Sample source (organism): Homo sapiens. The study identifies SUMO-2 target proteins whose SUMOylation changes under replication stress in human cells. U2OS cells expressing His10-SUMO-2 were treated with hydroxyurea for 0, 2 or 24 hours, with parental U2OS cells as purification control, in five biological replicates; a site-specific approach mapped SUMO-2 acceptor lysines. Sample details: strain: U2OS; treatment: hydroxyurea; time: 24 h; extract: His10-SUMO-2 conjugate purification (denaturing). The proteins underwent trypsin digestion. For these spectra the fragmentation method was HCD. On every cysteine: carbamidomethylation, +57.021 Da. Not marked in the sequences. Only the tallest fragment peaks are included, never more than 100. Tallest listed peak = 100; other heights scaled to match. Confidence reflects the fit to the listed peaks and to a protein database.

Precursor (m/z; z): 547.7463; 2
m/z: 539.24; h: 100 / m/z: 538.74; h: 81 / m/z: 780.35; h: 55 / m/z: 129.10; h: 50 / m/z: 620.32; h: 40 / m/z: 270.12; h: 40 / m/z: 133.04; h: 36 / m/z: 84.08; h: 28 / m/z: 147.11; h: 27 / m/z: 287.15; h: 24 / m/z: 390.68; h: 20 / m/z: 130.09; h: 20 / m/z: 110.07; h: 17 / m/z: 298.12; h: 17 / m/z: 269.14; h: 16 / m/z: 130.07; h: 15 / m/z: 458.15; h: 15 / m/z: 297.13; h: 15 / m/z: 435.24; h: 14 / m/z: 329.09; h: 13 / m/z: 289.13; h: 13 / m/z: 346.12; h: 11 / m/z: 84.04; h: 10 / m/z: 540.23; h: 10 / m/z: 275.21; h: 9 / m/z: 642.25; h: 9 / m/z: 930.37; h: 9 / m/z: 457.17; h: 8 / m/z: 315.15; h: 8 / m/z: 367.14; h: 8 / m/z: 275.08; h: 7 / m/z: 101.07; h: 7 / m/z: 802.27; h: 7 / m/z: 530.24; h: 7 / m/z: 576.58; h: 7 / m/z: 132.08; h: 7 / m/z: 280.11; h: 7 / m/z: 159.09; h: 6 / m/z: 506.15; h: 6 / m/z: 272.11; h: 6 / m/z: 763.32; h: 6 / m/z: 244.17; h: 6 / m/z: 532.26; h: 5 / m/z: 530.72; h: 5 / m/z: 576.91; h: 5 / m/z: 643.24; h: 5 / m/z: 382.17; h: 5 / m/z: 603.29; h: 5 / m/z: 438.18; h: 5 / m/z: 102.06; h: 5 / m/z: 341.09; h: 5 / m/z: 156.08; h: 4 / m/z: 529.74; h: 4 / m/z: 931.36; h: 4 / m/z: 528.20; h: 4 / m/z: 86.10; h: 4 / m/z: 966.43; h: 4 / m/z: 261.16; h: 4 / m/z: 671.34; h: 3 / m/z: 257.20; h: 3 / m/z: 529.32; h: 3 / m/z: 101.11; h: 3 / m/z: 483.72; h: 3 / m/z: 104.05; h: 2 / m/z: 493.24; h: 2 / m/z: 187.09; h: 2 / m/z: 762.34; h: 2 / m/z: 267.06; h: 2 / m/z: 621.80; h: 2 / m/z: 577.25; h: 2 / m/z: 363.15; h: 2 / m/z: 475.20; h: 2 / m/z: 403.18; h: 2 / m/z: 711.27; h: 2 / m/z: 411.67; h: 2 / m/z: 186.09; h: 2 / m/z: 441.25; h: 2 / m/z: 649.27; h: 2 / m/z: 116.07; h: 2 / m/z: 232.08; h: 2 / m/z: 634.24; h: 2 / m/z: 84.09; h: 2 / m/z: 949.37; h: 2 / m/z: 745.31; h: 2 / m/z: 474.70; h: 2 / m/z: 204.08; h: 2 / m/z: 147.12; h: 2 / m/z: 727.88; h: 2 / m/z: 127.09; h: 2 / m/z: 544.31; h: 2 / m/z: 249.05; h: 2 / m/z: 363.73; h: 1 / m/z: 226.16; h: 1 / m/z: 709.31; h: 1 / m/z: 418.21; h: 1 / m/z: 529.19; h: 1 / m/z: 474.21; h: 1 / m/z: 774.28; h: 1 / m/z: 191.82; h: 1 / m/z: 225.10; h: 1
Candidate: QWCANCKK, 99%
Bonds covered: 6 of 7
Protein: MYND-type zinc finger-containing chromatin reader ZMYND8 (ZMYND8, Q9ULU4)
Protein positions: 1026-1033
Observed mass: 1093.478 Da
Order not fixed by the main ion series: A4-N5
Assignments: 84.04 (immonium Q-NH3); 84.08 (immonium K-NH3); 101.07 (a1); 101.11 (immonium K); 129.10 (y1-H2O); 130.09 (y1-NH3); 133.04 (immonium C(cam)); 147.11 (y1); 159.09 (immonium W); 186.09 (int AN); 204.08 (int CA-CO); 232.08 (int CA); 257.20 (y2-H2O); 275.08 (int NC); 275.21 (y2); 287.15 (a2); 289.13 (int CK); 297.13 (b2-H2O); 298.12 (b2-NH3); 315.15 (b2); 346.12 (int CAN); 382.17 (y6-NH3^2); 390.68 (y6^2); 403.18 (int NCK); 418.21 (y3-NH3); 435.24 (y3); 457.17 (b3-H2O); 458.15 (b3-NH3); 474.21 (int ANCK); 474.70 (b7^2); 475.20 (y7-NH3^2); 483.72 (y7^2); 506.15 (int CANC); 528.20 (b4-H2O); 529.19 (b4-NH3); 532.26 (y4-NH3); 538.74 (precursor-H2O^2); 539.24 (precursor-NH3^2); 603.29 (y5-NH3); 620.32 (y5); 642.25 (b5-H2O); 763.32 (y6-NH3); 780.35 (y6); 802.27 (b6-H2O); 930.37 (b7-H2O); 931.36 (b7-NH3); 966.43 (y7)